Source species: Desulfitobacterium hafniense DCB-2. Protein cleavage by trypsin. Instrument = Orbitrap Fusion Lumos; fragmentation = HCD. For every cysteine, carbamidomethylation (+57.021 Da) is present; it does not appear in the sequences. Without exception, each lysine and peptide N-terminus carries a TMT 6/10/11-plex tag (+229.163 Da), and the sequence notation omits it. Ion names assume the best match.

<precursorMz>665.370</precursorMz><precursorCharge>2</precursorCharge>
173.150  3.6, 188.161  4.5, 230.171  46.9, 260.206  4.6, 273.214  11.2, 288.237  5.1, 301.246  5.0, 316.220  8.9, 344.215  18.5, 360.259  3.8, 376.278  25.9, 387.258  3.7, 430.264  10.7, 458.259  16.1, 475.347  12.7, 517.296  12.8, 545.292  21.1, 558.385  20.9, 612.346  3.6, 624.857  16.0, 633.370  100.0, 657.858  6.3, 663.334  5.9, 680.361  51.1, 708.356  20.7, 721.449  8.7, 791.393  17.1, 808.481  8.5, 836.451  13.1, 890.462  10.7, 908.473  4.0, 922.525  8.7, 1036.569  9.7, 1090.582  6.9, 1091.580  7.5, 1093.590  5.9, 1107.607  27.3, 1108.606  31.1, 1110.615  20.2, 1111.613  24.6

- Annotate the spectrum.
  230.171,intact tag
316.220,a_1
344.215,b_1
376.278,y_1
430.264,a_2
458.259,b_2
475.347,y_2
517.296,a_3
545.292,b_3
558.385,y_3-CH4SO
633.370,p-CH4SO++
680.361,a_4
708.356,b_4
721.449,y_4-CH4SO
791.393,b_5-CH4SO
808.481,y_5-CH4SO
890.462,b_6-CH4SO
922.525,y_6-CH4SO

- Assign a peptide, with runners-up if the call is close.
  NNSYM[+15.9949]VK (near certain)

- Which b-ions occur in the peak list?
  b1, b2, b3 and b4.

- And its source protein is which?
  Probable cell division protein WhiA (whiA, B8FXW4), residues 83 to 89.

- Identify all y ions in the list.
  y1 and y2.